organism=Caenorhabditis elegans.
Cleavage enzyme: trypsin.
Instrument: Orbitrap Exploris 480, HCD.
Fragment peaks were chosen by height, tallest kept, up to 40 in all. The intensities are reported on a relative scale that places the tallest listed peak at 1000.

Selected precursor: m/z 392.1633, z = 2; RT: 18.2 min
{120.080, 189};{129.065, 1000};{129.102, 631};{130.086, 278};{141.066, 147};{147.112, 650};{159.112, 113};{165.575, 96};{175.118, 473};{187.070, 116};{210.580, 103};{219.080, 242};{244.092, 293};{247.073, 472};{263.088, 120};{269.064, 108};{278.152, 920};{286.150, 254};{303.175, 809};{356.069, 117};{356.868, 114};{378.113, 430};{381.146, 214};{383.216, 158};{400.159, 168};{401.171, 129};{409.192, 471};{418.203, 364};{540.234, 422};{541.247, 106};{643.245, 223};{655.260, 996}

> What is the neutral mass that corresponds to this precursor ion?
782.312 Da; that is (m/z − 1.00728) times 2.

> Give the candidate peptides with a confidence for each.
GADMMMK
Probability: 99%
Other possibilities: n/a

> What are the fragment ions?
b2 129.065
y5 655.260
y2 278.152
y1 147.112
y1-H2O 129.102
internal DM 247.073
y3 409.192
internal DMM 378.113
y4 540.234
b3 244.092
y1-NH3 130.086
internal DM-CO 219.080
internal MM 263.088
internal AD 187.070

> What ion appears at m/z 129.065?
m/z 129.065, ion b2, the first 2 residues (GA), charge 1+.

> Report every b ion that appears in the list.
b2 and b3.

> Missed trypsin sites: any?
Zero missed sites.